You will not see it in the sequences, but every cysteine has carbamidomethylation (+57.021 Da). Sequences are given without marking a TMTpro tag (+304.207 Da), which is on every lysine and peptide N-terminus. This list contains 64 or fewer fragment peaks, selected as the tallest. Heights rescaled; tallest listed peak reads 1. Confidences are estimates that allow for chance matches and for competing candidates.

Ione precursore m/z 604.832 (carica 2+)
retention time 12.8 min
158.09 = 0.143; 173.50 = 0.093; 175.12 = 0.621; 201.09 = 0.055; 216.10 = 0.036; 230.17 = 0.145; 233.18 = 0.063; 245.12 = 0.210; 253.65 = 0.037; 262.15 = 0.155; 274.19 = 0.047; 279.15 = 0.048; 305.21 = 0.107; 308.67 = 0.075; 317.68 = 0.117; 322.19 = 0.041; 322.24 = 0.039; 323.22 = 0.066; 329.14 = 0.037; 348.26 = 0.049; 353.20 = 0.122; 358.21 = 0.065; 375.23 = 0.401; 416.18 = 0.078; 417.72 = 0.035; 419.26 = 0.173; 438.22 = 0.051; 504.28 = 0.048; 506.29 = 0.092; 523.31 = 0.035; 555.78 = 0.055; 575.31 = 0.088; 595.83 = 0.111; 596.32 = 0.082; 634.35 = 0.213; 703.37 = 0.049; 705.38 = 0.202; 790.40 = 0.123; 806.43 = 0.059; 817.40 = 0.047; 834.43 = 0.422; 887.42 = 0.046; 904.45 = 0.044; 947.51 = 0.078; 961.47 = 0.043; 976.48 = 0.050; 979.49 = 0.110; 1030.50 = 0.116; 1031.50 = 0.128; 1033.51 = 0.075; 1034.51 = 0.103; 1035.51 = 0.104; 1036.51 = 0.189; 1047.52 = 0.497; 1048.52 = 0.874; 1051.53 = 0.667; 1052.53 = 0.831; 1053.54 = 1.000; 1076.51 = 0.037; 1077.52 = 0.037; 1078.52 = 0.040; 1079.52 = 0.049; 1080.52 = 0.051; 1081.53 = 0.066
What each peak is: 175.12 = y1 +R; 262.15 = y2 +S; 375.23 = y3 +I; 504.28 = y4 +E; 575.31 = y5 +A; 703.37 = y6 +Q; 790.40 = y7 +S; 419.26 = b1 +N; 506.29 = b2 +S; 634.35 = b3 +Q; 705.38 = b4 +A; 834.43 = b5 +E; 947.51 = b6 +I; 158.09 = y1-17; 245.12 = y2-17; 358.21 = y3-17; 279.15 = y5-18^2; 817.40 = b5-17; 806.43 = a5; 595.83 = precursor-18^2; 596.32 = precursor-17^2; 329.14 = internal-QAE; 416.18 = internal-SQAE; 305.21 = whole tag
Match: NSQAEISR
Conf.: very strong, 99%
Monoisotopic mass: 1207.6482 Da
Bond coverage: 7 of 7
From protein: Ribosomal protein S6 kinase (Rps6ka5, D3ZY17)
Residues: 290-297
Neutral mass: 1207.649 Da
Order taken from the database: none

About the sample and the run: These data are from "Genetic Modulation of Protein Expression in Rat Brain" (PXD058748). organism=Rattus norvegicus. Experimental condition: material: whole brain. Enzyme: trypsin. Instrument: Orbitrap Fusion (fragmentation by HCD).